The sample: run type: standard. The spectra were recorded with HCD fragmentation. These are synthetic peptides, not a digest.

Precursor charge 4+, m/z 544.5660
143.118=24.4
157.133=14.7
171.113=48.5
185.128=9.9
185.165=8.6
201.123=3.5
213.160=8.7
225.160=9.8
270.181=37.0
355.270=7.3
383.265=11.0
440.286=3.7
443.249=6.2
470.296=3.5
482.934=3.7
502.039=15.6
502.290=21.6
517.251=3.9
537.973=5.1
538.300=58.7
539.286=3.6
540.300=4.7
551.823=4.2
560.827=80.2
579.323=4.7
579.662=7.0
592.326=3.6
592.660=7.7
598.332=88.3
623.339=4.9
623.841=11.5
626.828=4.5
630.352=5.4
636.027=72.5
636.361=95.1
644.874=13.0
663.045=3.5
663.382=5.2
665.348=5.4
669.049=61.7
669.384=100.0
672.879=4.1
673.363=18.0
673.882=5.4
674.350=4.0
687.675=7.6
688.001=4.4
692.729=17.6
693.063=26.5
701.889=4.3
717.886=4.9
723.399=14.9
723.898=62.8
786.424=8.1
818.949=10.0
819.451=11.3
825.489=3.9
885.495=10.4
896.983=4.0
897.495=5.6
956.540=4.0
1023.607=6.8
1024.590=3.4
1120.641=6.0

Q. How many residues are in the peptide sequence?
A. 21 residues.

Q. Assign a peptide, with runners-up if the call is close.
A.
- VAVLGVPHNPAPPTSTVIHIR: confident, 99%

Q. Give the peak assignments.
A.
m/z 825.489: y7
m/z 1120.641: y10
m/z 560.827: y10++
m/z 644.874: y12++
m/z 701.889: y13++
m/z 818.949: y15++
m/z 579.323: y16+++
m/z 598.332: y17+++
m/z 636.027: y18+++
m/z 669.049: y19+++
m/z 502.039: y19++++
m/z 692.729: y20+++
m/z 171.113: b2
m/z 270.181: b3
m/z 383.265: b4
m/z 440.286: b5
m/z 819.451: b17++
m/z 551.823: y10-H2O++
m/z 636.361: y12-NH3++
m/z 143.118: a2
m/z 355.270: a4
m/z 185.165: int VL-CO
m/z 201.123: int TV
m/z 213.160: int VL
m/z 517.251: int PHNPA
m/z 502.290: y19++++ isotope
m/z 579.662: y16+++ isotope
m/z 669.384: y19+++ isotope
m/z 693.063: y20+++ isotope